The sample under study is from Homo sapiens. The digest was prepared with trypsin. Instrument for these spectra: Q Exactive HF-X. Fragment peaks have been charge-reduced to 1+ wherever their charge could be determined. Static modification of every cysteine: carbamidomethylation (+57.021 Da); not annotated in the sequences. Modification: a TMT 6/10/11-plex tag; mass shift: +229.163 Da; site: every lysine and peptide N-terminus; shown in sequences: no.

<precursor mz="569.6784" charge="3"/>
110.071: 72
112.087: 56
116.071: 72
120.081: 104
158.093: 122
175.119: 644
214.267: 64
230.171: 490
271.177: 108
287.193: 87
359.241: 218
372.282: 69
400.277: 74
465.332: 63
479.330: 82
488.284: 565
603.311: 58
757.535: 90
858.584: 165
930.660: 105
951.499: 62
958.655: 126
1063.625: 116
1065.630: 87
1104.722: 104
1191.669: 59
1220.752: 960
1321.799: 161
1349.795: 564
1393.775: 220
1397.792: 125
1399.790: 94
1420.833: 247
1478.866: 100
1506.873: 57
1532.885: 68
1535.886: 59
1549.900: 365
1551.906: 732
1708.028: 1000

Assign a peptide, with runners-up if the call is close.
GLKTVFDEAIR (high)

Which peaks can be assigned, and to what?
175.119: y1; 488.284: y4; 230.171: whole tag; 1420.833: y10; 359.241: y3; 858.584: b4; 158.093: y1-NH3; 271.177: y2-NH3; 1104.722: b6; 120.081: imm(F); 757.535: b3; 287.193: b1; 479.330: b5++; 400.277: b2; 372.282: a2; 603.311: y5; 112.087: imm(R-NH3)

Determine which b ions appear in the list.
b1, b2, b3, b4, b5 and b6.